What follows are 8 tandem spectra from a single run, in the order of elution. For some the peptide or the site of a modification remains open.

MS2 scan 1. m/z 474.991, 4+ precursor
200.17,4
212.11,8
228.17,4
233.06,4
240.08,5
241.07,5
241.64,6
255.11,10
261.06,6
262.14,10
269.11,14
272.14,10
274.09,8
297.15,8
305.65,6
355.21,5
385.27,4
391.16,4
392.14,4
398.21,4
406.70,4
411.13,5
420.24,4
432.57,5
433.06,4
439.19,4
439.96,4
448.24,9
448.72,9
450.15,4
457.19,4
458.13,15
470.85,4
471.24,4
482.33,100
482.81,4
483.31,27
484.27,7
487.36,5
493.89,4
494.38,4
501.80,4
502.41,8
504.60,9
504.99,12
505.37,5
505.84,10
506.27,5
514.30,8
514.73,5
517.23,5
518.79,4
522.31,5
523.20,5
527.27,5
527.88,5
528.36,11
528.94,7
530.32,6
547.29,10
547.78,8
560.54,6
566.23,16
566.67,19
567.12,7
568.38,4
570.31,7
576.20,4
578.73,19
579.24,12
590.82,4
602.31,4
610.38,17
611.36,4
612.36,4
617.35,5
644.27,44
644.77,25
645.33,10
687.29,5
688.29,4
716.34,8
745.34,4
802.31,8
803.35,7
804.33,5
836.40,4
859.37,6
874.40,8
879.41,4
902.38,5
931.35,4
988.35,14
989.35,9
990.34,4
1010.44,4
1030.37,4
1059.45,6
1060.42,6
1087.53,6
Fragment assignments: y2 +PR 272.14 | y3 +L 385.27 | y4 +P 482.33 | y5 +K 610.38 | y8²⁺ +GEV 448.24 | y13³⁺ 504.60 | y14³⁺ +A 528.36 | y15³⁺ +G 547.29 | y16³⁺ +G 566.67 | b11 1059.45 | b13²⁺ +EV 644.27 | y2-NH3 255.11 | b4-H2O 297.15
Interpretation: EAGGASREEN[+0.9840]GEVKPLPR
ID confidence: high, 95%
PTMs: deamidation on N10
Calculated mass: 1895.9337 Da
Bonds covered: 10 of 17
Source protein: Lysine-specific demethylase RSBN1L (RSBN1L, Q6PCB5)

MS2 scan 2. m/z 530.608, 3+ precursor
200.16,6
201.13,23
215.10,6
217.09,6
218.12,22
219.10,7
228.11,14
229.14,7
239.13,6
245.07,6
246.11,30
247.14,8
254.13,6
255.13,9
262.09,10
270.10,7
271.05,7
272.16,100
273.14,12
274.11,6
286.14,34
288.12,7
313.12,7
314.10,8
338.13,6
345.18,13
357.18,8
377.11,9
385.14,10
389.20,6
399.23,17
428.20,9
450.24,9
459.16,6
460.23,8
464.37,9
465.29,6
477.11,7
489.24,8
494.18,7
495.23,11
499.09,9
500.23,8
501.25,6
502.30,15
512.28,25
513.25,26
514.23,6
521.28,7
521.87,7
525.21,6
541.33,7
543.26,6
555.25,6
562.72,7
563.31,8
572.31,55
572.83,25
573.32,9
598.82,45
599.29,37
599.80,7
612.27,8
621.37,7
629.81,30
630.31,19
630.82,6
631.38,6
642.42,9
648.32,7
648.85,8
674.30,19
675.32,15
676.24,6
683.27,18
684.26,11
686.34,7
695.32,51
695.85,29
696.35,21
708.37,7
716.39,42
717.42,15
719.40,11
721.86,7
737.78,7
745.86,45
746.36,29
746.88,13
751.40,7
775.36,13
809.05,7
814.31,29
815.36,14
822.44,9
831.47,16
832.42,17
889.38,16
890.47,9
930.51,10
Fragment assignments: y2 +SR 262.09 | y4 +NL 489.24 | y7 +GGL 716.39 | y8 +N[+0.9840] 831.47 | y9 +V 930.51 | y11²⁺ +GR 572.31 | y12²⁺ +D 629.81 | y13²⁺ +M 695.32 | y14²⁺ +T 745.86 | b2 +VT 201.13 | b14²⁺ 708.37 | b12-H2O²⁺ 599.29 | y6-NH3 or b6-H2O 642.42 | y7+i 717.42
Interpretation: VTMDGRVN[+0.9840]GGLNLSR
ID confidence: high, 90%
Other candidates: VTMDGRVNGGLN[+0.9840]LSR (very low, 10%)
PTMs: deamidation on N8
Calculated mass: 1588.7991 Da
Bonds covered: 10 of 14
Source protein: Protein phosphatase 1G (PPM1G, O15355)

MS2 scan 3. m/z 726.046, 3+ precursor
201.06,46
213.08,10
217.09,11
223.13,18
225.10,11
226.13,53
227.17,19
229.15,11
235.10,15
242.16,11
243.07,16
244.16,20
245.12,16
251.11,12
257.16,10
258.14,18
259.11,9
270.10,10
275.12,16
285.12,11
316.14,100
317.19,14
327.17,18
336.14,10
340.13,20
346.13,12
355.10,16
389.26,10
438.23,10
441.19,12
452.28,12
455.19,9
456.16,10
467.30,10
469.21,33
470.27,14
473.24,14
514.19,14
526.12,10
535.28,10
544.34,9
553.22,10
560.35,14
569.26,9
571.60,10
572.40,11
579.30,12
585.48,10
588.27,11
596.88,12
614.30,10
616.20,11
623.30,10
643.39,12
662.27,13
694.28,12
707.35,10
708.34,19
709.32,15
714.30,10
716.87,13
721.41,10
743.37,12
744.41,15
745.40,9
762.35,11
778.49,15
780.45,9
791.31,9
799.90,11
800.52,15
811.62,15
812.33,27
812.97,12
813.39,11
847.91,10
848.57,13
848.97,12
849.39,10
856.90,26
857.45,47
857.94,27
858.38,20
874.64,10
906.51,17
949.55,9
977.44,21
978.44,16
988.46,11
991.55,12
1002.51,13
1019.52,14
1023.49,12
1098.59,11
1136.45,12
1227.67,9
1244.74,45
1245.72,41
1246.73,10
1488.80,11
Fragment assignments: y2 +KK 275.12 | y3 +N 389.26 | y6 +NQF 778.49 | y7 +K 906.51 | y8 +I 1019.52 | y10 +PQ 1244.74 | y12²⁺ +NE 744.41 | y14²⁺ +PQ 857.45 | y16²⁺ +DF 988.46 | b2 +SL 201.06 | b3 +D 316.14 | b5 +FP 560.35 | y2-H2O 257.16 | y2-NH3 258.14 | y10+i 1245.72
Interpretation: SLDFPQNEPQIKNQFNKK picked at isotope +1
ID confidence: high, 95%
PTMs: none
Calculated mass: 2174.1120 Da
Bonds covered: 11 of 17
Source protein: Serum response factor-binding protein 1 (SRFBP1, Q8NEF9)

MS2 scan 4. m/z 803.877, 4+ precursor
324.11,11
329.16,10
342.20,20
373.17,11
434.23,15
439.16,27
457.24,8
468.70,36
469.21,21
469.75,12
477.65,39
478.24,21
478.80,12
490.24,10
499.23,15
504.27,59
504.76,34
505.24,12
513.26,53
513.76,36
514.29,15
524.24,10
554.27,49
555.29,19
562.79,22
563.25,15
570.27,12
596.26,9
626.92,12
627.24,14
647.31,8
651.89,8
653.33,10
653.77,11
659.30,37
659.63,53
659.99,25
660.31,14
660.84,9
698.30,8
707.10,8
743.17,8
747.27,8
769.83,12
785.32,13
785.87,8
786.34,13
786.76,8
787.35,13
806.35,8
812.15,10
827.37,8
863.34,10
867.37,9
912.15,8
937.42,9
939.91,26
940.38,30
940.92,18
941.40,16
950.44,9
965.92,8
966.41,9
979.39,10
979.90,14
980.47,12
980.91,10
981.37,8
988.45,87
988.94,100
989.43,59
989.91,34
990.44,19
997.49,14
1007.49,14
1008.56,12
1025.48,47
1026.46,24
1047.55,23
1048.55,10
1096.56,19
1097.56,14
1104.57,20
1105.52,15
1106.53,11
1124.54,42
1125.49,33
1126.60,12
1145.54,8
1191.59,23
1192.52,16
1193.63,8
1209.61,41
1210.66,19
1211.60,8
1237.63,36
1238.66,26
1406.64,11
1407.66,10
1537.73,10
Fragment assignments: y3 +GPR 329.16 | y4 +Q 457.24 | y5 +P 554.27 | y7 +S[+27.9949]H 806.35 | y8 +G 863.34 | y9 +S 950.44 | y10 +P 1047.55 | y10²⁺ 524.24 | y11 +G 1104.57 | y12 +S 1191.59 | y12²⁺ 596.26 | y14 +SQ 1406.64 | y15 +M 1537.73 | y15²⁺ 769.83 | y18²⁺ +PED 940.38 | y18³⁺ 627.24 | y19²⁺ +P 988.45 | y19³⁺ 659.63 | b7 867.37 | b7²⁺ 434.23 | b8²⁺ +S 477.65 | b9 +A 1025.48 | b10 +V 1124.54 | b10²⁺ 562.79 | b11 +L 1237.63 | b8-NH3 937.42 | b9-H2O 1007.49 | a9 997.49 | a10 1096.56 | a11 1209.61 | b9²⁺ or y15³⁺ 513.26 | y5+i 555.29 | b9-H2O+i 1008.56 | b9+i 1026.46 | y10+i 1048.55 | y11+i 1105.52 | b10+i 1125.49 | y12+i 1192.52 | b11+i 1238.66 | y14+i 1407.66
Interpretation: AHREMLESAVLPPEDMSQSGPSGS[+27.9949]HPQGPR
ID confidence: moderate, 75%
Other candidates: AHREMLESAVLPPEDMSQSGPS[+27.9949]GSHPQGPR (very low, 10%)
Source protein: Ribosomal RNA processing protein 1 homolog B (RRP1B, Q14684)

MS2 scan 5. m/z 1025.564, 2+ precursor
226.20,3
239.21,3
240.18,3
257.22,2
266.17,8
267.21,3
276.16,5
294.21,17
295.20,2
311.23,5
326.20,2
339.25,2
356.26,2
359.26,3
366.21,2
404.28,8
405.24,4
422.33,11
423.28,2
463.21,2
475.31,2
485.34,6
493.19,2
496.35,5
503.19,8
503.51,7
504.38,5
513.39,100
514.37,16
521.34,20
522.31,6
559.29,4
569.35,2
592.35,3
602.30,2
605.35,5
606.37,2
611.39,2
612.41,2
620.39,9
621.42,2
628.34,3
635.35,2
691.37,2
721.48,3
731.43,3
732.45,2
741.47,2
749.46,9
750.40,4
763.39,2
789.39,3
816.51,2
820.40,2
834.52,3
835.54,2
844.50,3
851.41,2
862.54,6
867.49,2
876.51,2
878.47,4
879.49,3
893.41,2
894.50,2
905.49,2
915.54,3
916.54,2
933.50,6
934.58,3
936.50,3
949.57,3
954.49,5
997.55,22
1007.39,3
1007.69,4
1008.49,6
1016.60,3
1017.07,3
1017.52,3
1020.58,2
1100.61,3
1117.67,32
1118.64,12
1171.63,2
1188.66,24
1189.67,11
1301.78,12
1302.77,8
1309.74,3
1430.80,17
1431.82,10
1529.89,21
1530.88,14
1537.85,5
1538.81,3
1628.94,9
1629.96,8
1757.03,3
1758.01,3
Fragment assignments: y4 513.39 | y5 +D 628.34 | y6 +L 741.47 | y7 +H 878.47 | y8 +A 949.57 | y9 +A 1020.58 | y10 +P 1117.67 | y11 +A 1188.66 | y12 +I 1301.78 | y13 +E 1430.80 | y14 +V 1529.89 | y15 +V 1628.94 | y16 +K 1757.03 | b2 +[+27.9949]-HQ 294.21 | b3 +K 422.33 | b4 +V 521.34 | b5 +V 620.39 | b6 +E 749.46 | b7 +I 862.54 | b8 +A 933.50 | b12 1309.74 | b14 +LD 1537.85 | y4-NH3 496.35 | y5-NH3 611.39 | y10-NH3 1100.61 | y11-NH3 1171.63 | b2-H2O 276.16 | b3-H2O 404.28 | b5-H2O 602.30 | b6-H2O 731.43 | b7-H2O 844.50 | b8-H2O 915.54 | a2 266.17 | a5 592.35 | a6 721.48 | a7 834.52 | a8 905.49 | prec-H2O²⁺ 1016.60 | b3+i 423.28 | y4+i 514.37 | b4+i 522.31 | b5+i 621.42 | b6+i 750.40 | b8+i 934.58 | y10+i 1118.64 | y11+i 1189.67 | y12+i 1302.77 | y13+i 1431.82 | y14+i 1530.88 | b14+i 1538.81 | y15+i 1629.96 | y16+i 1758.01
Interpretation: [+27.9949]-HQKVVEIAPAAHLDPQLR
ID confidence: high, 85%
PTMs: formylation on the N-terminus
Calculated mass: 2049.1120 Da
Bonds covered: 13 of 17
Source protein: Pyruvate carboxylase, mitochondrial (PC, P11498)

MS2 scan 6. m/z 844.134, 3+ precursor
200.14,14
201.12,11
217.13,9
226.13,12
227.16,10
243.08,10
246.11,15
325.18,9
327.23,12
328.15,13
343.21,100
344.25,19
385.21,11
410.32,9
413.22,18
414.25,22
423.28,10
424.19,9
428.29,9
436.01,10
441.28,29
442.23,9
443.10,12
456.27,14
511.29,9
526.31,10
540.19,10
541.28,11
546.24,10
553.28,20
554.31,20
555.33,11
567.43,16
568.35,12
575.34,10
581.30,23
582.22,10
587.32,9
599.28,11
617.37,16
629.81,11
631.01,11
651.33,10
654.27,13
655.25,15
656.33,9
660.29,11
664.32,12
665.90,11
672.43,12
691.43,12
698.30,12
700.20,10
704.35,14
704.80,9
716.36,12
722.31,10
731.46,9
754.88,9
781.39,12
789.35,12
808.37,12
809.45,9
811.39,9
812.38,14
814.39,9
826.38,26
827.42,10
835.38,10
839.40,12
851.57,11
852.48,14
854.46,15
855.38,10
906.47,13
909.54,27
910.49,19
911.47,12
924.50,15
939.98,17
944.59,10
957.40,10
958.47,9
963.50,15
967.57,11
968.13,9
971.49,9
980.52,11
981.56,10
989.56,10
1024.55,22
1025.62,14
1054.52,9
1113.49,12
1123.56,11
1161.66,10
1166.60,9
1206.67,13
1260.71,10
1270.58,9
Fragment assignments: y2 +VK 246.11 | y3 +P 343.21 | y4 +I 456.27 | y5 +P 553.28 | y8 +PTT 852.48 | y9 +G 909.54 | y11 +VN[+0.9840] 1123.56 | y12 +M[+15.9949] 1270.58 | b2 +AQ 200.14 | b3 +K 328.15 | b4 +L 441.28 | b5 +L 554.31 | b6 +H 691.43 | b7 +Y 854.46 | b8 +L 967.57 | b10 +GH 1161.66 | b10²⁺ 581.30 | b11 +V 1260.71 | b11²⁺ 631.01 | b12²⁺ +M[+15.9949] 704.35 | b14²⁺ +VN[+0.9840] 811.39 | y3-H2O 325.18 | b4-H2O 423.28 | y10 or b9 1024.55 | b4+i 442.23 | b7+i 855.38 | y9+i 910.49
Interpretation: AQKLLHYLGHVM[+15.9949]VN[+0.9840]GPTTPIPVK
ID confidence: very high, 98%
PTMs: oxidation on M12 and deamidation on N14
Calculated mass: 2529.3778 Da
Bonds covered: 16 of 22
Source protein: Pyruvate carboxylase, mitochondrial (PC, P11498)

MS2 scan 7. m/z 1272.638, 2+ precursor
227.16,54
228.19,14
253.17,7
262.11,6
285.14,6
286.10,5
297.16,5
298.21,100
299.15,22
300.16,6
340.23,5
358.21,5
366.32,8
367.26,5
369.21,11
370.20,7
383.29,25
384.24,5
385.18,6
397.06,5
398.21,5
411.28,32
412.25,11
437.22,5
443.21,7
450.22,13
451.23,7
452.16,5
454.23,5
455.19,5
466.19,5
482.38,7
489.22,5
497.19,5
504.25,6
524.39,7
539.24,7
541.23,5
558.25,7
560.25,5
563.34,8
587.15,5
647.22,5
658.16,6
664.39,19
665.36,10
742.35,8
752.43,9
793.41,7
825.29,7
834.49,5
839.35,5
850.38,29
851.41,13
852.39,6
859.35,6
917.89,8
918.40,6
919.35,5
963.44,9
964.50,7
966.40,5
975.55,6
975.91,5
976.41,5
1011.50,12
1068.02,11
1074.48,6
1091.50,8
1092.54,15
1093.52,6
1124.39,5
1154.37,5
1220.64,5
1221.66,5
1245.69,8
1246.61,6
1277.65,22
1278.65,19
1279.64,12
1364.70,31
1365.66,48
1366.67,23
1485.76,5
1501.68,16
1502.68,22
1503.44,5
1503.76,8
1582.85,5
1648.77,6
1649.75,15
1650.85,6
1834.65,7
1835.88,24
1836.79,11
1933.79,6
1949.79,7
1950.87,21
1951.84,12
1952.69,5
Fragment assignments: y2 +SR 262.11 | y4 +GM 450.22 | y5 +L 563.34 | y6 +T 664.39 | y7 +E 793.41 | y8 +G 850.38 | y9 +L 963.44 | y10 +Q[+0.9840] 1092.54 | y13 +SGE 1365.66 | y14 +H 1502.68 | y15 +F 1649.75 | y17 +GE 1835.88 | y17²⁺ 918.40 | y18 +N 1949.79 | y18²⁺ 975.55 | b2 +LI 227.16 | b3 +A 298.21 | b4 +L 411.28 | b5 +L 524.39 | y10-H2O 1074.48 | y14-NH3 1485.76 | a4 383.29 | b4+i 412.25 | y6+i 665.36 | y8+i 851.41 | y9+i 964.50 | y10+i 1093.52 | y13+i 1366.67 | y15+i 1650.85 | y17+i 1836.79
Interpretation: LIALLANGEFHSGEQ[+0.9840]LGETLGMSR
ID confidence: low, 60%
Other candidates: LIALLAN[+0.9840]GEFHSGEQLGETLGMSR (very low, 30%)
Source protein: Bifunctional ligase/repressor BirA (birA, P06709)

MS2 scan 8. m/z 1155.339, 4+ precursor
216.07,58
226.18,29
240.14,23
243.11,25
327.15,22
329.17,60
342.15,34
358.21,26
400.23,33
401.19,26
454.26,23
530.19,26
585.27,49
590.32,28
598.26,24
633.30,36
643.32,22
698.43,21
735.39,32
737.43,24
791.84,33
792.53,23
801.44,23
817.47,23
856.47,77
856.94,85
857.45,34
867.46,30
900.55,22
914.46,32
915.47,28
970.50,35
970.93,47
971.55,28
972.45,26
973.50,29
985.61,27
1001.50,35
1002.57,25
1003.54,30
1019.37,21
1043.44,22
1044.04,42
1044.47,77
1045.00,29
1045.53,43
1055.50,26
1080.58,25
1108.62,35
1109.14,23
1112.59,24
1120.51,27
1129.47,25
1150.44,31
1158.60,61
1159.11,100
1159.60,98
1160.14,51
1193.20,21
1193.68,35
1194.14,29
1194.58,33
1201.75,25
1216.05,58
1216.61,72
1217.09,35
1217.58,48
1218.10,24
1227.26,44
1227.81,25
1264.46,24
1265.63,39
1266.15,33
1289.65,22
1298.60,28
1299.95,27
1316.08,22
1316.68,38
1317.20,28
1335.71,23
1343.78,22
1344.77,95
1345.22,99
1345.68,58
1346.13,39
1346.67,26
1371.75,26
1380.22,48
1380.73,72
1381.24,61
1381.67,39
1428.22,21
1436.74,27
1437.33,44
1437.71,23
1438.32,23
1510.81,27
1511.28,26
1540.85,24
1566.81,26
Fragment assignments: y5 585.27 | y9 1129.47 | y11 +EL 1371.75 | y13²⁺ +N[+0.9840]P 792.53 | y14²⁺ +E 856.94 | y15²⁺ +D 914.46 | y18²⁺ +QFI 1108.62 | y19²⁺ +T 1159.11 | y20²⁺ +D 1216.61 | y22²⁺ +TV 1316.68 | y23²⁺ +G 1345.22 | y24²⁺ +A 1380.73 | y25²⁺ +L 1437.33 | y26²⁺ +F 1510.81 | b2 +TN 216.07 | b3 +I 329.17 | b4 +A 400.23 | b9 1001.50 | y9-NH3 1112.59 | b5-NH3 530.19 | b6-NH3 643.32 | b22-H2O²⁺ 1193.20 | a9 973.50 | y21²⁺ or b23²⁺ 1266.15 | y13-NH3 or b28-H2O²⁺ 1566.81 | b9+i 1002.57
Interpretation: TNIAFLQNVLNNQQFLAGTVDTQFIDEN[+0.9840]PELFQLRPAQNR
ID confidence: low, 60%
Other candidates: TNIAFLQNVLNNQQFLAGTVDTQFIDENPELFQ[+0.9840]LRPAQNR (very low, 10%); TNIAFLQNVLNNQQFLAGTVDTQFIDENPELFQLRPAQN[+0.9840]R (very low, 5%)

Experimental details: Sample organism: Homo sapiens. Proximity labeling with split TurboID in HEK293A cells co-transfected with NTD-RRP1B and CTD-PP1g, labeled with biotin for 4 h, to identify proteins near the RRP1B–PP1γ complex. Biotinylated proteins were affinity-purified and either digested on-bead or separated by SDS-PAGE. Sample conditions: strain: HEK293A; material: cells; genotype: co-transfected NTD-RRP1B and CTD-PP1g split TurboID; treatment: biotin labeling; time: 4 h biotin labeling; extract: streptavidin affinity purification, on-bead digestion. Cleaved with trypsin. The fragmentation method was HCD, and the measurements were made on LTQ Orbitrap. Fragment m/z values are accurate only to about 0.5.